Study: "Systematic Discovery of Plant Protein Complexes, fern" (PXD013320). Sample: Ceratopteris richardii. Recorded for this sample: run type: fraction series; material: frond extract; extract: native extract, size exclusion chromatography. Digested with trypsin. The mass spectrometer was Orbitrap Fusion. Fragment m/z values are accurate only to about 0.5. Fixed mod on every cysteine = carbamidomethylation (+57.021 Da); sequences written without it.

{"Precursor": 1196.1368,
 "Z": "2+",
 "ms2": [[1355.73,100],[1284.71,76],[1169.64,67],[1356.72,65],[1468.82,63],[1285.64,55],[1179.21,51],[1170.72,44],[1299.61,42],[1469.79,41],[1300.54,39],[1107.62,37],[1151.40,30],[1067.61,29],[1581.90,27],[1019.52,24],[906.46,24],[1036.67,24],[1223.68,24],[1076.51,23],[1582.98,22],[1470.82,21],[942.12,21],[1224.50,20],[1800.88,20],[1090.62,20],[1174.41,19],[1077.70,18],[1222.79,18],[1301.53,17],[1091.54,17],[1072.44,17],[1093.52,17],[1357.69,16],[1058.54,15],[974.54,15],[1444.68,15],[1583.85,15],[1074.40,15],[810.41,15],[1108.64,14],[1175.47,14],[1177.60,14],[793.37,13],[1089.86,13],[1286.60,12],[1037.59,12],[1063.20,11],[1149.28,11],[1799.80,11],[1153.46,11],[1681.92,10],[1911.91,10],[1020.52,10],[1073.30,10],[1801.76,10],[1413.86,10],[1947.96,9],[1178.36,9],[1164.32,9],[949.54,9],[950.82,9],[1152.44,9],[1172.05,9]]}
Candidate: NGPVLDDVLLADPEIAVAIAEEK
Confidence: 0.90
Alternative assignments: -
Modified residues: none | Molecular formula: C106H175N25O37 | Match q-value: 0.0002 | From protein: glutamate synthase (ferredoxin) (KP509_38G027700, A0A8T2Q2J3) | Precursor neutral mass: 2390.259 Da | Stretches of unproven order: N1-V8, P13-K23
Matched peaks:
mz,ion
1355.73,y(13)+
1284.71,y(12)+
1169.64,y(11)+
1356.72,y(13)+ iso1
1468.82,y(14)+
1285.64,y(12)+ iso1
1170.72,y(11)+ iso1
1469.79,y(14)+ iso1
1107.62,b(11)+
1581.90,y(15)+
1019.52,b(10)-NH3+
906.46,b(9)-NH3+
1036.67,b(10)+
1582.98,y(15)+ iso1
1090.62,b(11)-NH3+
1222.79,b(12)+
1091.54,b(11)-NH3+ iso1
810.41,b(8)+
1108.64,b(11)+ iso1
793.37,b(8)-NH3+
1037.59,b(10)+ iso1
1020.52,b(10)-NH3+ iso1